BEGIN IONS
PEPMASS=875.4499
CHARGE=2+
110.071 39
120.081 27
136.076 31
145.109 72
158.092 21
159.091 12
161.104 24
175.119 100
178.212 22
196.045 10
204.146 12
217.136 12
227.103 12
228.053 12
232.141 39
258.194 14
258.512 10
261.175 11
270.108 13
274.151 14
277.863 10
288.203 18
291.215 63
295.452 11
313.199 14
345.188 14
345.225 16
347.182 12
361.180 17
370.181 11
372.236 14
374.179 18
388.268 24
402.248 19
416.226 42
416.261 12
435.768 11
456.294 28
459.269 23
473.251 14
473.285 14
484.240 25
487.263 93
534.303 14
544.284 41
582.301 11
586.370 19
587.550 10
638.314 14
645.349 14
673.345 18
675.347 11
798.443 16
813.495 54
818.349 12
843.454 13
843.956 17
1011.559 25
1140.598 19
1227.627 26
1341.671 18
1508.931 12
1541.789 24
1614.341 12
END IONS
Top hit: (itraq4)-SLNSEM(ox)DNILANLR
Match confidence: 0.99
Mods: an iTRAQ 4-plex tag on the N-terminus and oxidation on M6
Elemental formula: C69[13C]3H124N21[15N]O26S
Calculated monoisotopic mass: 1748.8849 Da
Explained intensity: 38%
From protein: Trifunctional enzyme subunit alpha, mitochondrial (Hadha, Q8BMS1)
Protein positions: 647-660
Assigned peaks: 145.109 intact tag | 158.092 y1-NH3 | 175.119 y1 | 204.146 a1 | 232.141 b1 | 288.203 y2 | 345.225 b2 | 402.248 y3 | 459.269 b3 | 473.285 y4 | 586.370 y5 | 675.347 b5 | 813.495 y7 | 843.454 prec-CH4SO 2+ | 843.956 prec-CH4SO 2+ iso1 | 1011.559 y9-CH4SO | 1140.598 y10-CH4SO | 1227.627 y11-CH4SO | 1341.671 y12-CH4SO

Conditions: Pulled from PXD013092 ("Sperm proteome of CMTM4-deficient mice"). Material from Mus musculus was analysed. Sample details: material: sperm; itraq mix: Cmtm4 knockout and wild type. Enzyme: trypsin. Source instrument: Q Exactive.